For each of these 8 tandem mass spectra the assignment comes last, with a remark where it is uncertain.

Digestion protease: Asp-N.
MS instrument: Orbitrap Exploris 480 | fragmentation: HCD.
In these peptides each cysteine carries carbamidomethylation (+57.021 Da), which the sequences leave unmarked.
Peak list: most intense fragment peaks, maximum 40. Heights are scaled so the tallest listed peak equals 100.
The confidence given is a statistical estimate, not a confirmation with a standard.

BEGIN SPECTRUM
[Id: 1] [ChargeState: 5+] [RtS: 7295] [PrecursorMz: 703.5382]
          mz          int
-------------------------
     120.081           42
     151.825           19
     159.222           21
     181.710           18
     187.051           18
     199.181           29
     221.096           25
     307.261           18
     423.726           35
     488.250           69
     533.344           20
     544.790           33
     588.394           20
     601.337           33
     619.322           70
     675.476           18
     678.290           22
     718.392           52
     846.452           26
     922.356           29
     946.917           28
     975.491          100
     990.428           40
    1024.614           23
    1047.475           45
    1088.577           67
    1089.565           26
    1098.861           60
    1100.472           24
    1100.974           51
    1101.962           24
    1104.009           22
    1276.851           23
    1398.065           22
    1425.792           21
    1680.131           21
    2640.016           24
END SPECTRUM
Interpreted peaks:
- 221.096: y2 +MA
- 678.290: y6
- 922.356: y8 +ED
- 1100.472: y20++
- 619.322: b5
- 718.392: b6 +V
- 846.452: b7 +Q
- 423.726: b7++
- 975.491: b8 +E
- 488.250: b8++
- 1088.577: b9 +L
- 544.790: b9++
- 601.337: b10++ +L
- 120.081: imm(F)
- 1100.974: y20++ M+1
Sequences that fit: {"DRSLFVQELLLSTLVREESSSSDEDDRGEMA": "90%"}
Molecular formula: C145H237N41O58S
Intensity explained: 55%
Bond coverage: 10 of 30
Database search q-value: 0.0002

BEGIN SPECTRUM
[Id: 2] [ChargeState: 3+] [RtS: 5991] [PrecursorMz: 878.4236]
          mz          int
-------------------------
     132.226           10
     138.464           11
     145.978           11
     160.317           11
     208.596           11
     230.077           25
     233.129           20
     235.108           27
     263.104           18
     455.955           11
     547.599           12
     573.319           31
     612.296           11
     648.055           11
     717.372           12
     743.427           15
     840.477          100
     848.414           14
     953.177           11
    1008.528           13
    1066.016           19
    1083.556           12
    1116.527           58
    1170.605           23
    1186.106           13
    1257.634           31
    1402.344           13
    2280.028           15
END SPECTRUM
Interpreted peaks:
- 573.319: y5
- 743.427: y7 +GI
- 840.477: y8 +P
- 1083.556: y10 +NE
- 1170.605: y11 +S
- 1257.634: y12 +S
- 1186.106: y22++
- 263.104: b2 +DF
- 717.372: b6
- 848.414: b7 +M
- 1116.527: b10 +PGN
- 235.108: a2
Sequences that fit: {"DFLQGRMPGNPYSSNEPGIGPLMR": "90%"}
Molecular formula: C114H177N33O35S2
Intensity explained: 62%
Bond coverage: 10 of 23
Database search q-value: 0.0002

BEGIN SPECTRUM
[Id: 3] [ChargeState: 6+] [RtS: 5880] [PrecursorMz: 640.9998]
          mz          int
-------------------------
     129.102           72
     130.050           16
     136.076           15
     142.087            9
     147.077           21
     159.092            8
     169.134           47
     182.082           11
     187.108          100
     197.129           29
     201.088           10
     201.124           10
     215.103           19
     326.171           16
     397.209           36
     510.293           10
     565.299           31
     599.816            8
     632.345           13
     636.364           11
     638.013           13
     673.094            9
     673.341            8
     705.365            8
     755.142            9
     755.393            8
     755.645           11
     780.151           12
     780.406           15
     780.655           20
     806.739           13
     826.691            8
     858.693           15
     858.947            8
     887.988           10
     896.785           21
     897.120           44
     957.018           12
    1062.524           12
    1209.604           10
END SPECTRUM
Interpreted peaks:
- 182.082: y1 +Y
- 565.299: y5
- 632.345: y10++
- 887.988: y15++
- 638.013: y16+++ +H
- 896.785: y22+++
- 215.103: b2 +DV
- 187.108: a2
- 326.171: internal-PVE
- 397.209: internal-PVEA
- 510.293: internal-PVEAL
- 136.076: imm(Y)
- 159.092: imm(W)
- 897.120: y22+++ M+1
Sequences that fit: {"DVPVEALTTVKPYCNEIHAQAQLWLKRDPKASY": "60%"}

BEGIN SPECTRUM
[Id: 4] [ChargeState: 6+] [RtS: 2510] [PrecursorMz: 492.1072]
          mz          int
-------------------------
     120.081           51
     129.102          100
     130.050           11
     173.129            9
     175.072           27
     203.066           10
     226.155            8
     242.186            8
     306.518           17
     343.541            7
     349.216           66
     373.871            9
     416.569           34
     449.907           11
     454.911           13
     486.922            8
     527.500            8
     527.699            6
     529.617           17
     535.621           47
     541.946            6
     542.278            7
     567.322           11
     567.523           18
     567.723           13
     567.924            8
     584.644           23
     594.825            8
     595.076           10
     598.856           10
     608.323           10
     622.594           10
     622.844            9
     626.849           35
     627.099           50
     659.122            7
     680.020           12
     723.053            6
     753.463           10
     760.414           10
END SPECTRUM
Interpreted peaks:
- 349.216: y9+++
- 416.569: y11+++ +SD
- 454.911: y12+++ +D
- 535.621: y14+++ +EL
- 584.644: y15+++ +F
- 608.323: y16+++ +A
- 680.020: y18+++ +SQ
- 760.414: y20+++ +LK
- 203.066: b2 +DS
- 598.856: b11++
- 129.102: y1-H2O
- 175.072: a2
- 226.155: internal-KP
- 242.186: internal-LK
- 120.081: imm(F)
Sequences that fit: {"DSLKPKLKSQAFELDSDARRGKRSSK": "90%"}
Molecular formula: C125H215N41O41
Intensity explained: 58%
Bond coverage: 9 of 25
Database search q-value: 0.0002

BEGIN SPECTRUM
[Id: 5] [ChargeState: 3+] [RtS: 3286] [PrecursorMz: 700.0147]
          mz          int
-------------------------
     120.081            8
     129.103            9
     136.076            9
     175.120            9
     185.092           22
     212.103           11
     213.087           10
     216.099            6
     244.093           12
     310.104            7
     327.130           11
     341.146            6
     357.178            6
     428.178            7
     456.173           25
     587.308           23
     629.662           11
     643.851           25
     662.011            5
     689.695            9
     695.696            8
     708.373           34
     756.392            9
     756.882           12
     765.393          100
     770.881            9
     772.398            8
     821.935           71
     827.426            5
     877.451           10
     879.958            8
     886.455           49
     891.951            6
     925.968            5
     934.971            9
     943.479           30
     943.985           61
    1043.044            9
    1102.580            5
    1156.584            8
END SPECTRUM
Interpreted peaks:
- 765.393: y15++
- 821.935: y16++ +I
- 244.093: b2 +DQ
- 341.146: b3 +P
- 456.173: b4 +D
- 756.392: y15-H2O++
- 756.882: y15-NH3++
- 877.451: b8-H2O
- 216.099: a2
- 428.178: a4
Sequences that fit: {"DQPDILGRSPASEAACSKVP": "60%"}

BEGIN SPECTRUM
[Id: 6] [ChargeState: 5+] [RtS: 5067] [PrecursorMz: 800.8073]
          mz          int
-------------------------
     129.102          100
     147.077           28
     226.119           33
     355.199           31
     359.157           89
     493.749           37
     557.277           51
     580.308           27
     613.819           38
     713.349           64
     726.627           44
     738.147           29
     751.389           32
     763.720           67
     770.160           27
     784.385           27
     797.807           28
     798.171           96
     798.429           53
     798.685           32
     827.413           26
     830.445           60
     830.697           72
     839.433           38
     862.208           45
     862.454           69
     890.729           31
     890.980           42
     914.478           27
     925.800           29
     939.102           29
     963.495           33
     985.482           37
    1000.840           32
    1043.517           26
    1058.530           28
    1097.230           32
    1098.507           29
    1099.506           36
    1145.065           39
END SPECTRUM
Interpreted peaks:
- 359.157: y3 +PQD
- 713.349: y6 +PEK
- 784.385: y7 +A
- 1098.507: y10 +NEA
- 985.482: b8
- 557.277: b9++ +Q
- 613.819: b10++ +L
- 1145.065: b19++
- 763.720: b19+++
- 226.119: b2-H2O
- 355.199: internal-PEK
- 580.308: internal-PEKPQ
- 1099.506: y10 M+1
Sequences that fit: {"DKADRVYHQLMGHRPQLENLLCKVNEAAPEKPQD": "60%"}

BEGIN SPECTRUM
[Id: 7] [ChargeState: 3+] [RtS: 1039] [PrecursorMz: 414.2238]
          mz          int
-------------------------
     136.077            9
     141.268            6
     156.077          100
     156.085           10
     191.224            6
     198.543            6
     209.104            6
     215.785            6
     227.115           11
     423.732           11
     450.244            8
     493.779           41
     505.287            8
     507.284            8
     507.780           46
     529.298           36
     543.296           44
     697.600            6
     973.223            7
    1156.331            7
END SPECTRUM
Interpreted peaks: none made
Sequences that fit: unidentified

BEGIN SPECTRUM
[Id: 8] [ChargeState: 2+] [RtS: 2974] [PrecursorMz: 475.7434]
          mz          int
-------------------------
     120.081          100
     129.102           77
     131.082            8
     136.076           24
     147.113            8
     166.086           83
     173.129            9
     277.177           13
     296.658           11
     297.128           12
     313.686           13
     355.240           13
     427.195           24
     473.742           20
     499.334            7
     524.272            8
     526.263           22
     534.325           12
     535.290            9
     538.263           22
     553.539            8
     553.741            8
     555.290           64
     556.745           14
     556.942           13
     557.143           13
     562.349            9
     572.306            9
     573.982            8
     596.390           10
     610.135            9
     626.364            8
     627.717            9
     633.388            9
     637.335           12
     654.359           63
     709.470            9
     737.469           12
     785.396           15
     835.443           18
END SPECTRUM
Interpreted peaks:
- 166.086: y1 +F
- 297.128: y2 +M
- 555.290: b5
- 654.359: b6 +V
- 785.396: b7 +M
- 538.263: b5-NH3
- 637.335: b6-NH3
- 626.364: a6
- 427.195: internal-PTNN
- 526.263: internal-PTNNV
- 120.081: imm(F)
Sequences that fit: {"KPTNNVMF": "80%"}